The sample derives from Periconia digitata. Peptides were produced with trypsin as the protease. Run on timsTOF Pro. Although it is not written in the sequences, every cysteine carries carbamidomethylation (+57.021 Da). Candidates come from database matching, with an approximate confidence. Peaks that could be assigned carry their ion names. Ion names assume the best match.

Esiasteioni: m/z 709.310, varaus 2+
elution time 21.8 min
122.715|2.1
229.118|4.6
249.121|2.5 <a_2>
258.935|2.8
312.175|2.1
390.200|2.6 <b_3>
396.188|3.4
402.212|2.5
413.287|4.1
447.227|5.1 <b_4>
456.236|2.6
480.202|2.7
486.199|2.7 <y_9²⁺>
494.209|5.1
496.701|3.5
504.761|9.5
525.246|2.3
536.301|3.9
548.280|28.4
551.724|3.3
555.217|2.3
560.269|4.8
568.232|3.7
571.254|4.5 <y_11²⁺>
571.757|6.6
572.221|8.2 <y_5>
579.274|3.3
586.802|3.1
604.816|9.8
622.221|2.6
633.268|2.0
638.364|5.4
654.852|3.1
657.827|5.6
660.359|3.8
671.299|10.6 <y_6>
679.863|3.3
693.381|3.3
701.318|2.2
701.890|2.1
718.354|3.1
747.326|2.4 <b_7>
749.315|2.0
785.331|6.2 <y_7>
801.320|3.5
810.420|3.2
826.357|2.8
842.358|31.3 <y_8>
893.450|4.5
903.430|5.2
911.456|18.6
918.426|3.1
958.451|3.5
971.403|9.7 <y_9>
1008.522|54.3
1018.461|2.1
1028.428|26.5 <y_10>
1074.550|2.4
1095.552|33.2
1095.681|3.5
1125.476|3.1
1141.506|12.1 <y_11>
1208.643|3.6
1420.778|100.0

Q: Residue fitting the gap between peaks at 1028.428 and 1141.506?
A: For a gap of 113.078, the match is leucine or isoleucine (L/I), with residue mass 113.084.

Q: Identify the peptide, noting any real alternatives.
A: EFLGEGNVEESAH
Est. probability: 0.99

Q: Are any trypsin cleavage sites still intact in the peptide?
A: Zero.

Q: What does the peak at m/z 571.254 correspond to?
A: m/z 571.254 is identified as y_11²⁺, representing the last 11 residues (LGEGNVEESAH), charge 2+.

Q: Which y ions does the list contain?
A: y5, y6, y7, y8, y9, y10 and y11.